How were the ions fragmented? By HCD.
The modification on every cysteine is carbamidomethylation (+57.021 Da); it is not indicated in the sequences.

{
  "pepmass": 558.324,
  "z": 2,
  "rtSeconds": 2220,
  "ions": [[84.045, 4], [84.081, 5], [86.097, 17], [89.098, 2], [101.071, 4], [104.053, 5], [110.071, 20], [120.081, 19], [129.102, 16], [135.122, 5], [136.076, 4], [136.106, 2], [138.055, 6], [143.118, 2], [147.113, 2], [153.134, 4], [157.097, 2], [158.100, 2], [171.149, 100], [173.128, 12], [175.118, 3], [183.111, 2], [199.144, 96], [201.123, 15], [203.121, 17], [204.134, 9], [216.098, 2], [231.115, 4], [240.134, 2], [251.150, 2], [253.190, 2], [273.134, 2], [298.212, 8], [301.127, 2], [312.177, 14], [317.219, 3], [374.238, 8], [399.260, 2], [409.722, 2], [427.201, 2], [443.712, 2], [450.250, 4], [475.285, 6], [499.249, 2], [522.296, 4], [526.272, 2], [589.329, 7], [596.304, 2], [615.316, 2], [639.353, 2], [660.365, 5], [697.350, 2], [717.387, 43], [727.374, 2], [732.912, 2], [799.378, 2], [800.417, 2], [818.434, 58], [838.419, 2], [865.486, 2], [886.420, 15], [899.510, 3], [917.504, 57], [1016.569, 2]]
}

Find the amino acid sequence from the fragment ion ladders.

The precursor at m/z 558.324, charge 2+, has a neutral mass of 1114.633 Da.

y series, C-terminal end first, starting from the mass of water plus a proton (19.018):
y1 147.113: +128.095 = K
y2 204.134: +57.021 = G
y3 317.219: +113.085 = L/I
y4 374.238: +57.019 = G
y5 475.285: +101.047 = T
y6 589.329: +114.044 = N
y7 660.365: +71.036 = A
y8 717.387: +57.022 = G
y9 818.434: +101.047 = T
y10 917.504: +99.070 = V
y11 1016.569: +99.065 = V
Intact peptide (MH+) less the final y ion: 99.07 = V

b series, N-terminal end first, starting from the mass of a proton (1.007):
b2 199.144: +198.137 = maybe V + V
b3 298.212: +99.068 = V
b4 399.260: +101.048 = T

With a calculated mass of 1114.635 Da, VVVTGANTGIGK is the matched peptide. Caveat: nothing in these steps tells L from I.

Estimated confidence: firm
Peak labels: 84.081: imm K-NH3; 86.097: imm L/I; 129.102: y1-H2O; 147.113: y1; 171.149: a2; 173.128: int. VT-CO; 183.111: int. VT-H2O; 199.144: b2; 201.123: int. VT; 204.134: y2; 216.098: int. NT; 298.212: b3; 317.219: y3; 374.238: y4; 399.260: b4; 409.722: y9^2+; 450.250: y10-H2O^2+; 475.285: y5; 589.329: y6; 660.365: y7; 717.387: y8; 800.417: y9-H2O; 818.434: y9; 917.504: y10; 1016.569: y11